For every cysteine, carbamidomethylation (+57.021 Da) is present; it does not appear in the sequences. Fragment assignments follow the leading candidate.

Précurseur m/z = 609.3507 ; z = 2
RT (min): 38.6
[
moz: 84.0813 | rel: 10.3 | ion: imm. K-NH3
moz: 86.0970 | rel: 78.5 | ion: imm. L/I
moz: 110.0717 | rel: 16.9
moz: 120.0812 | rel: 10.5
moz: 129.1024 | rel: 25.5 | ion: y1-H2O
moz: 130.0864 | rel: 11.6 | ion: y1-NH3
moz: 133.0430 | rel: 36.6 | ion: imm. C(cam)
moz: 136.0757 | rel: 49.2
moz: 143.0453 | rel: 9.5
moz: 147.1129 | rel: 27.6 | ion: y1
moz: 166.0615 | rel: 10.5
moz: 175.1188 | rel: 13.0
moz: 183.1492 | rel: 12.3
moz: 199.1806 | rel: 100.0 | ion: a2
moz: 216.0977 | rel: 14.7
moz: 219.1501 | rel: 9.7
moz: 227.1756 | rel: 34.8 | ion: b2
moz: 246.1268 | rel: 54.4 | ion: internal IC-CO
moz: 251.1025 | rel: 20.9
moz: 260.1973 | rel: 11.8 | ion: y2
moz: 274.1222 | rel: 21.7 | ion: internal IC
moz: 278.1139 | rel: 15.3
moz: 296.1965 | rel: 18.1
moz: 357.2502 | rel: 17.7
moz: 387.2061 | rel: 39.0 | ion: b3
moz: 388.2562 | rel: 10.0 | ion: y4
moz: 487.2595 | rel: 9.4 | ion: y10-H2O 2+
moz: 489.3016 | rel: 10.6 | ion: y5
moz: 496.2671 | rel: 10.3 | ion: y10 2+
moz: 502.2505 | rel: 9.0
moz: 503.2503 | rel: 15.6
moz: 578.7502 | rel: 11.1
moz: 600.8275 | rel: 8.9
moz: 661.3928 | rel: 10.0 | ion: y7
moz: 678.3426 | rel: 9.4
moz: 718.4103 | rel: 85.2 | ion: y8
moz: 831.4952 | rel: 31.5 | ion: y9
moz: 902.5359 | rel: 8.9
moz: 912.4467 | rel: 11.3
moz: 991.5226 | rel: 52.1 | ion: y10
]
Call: LICIGTATGAIK
Posterior probability: 0.99
Next best: none close
Formula: C53H96N14O16S; Monoisotopic mass: 1216.6849 Da; Matched intensity: 70%; Organism: Psylliodes chrysocephalus; Precursor neutral mass: 1216.687 Da; Stretches of unproven order: T6-A7, G9-A10

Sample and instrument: Sample source (organism): Psylliodes chrysocephalus. Recorded for this sample: material: whole body, adult females (pool of 4). The enzyme used for digestion was trypsin. These are HCD spectra acquired on Q Exactive.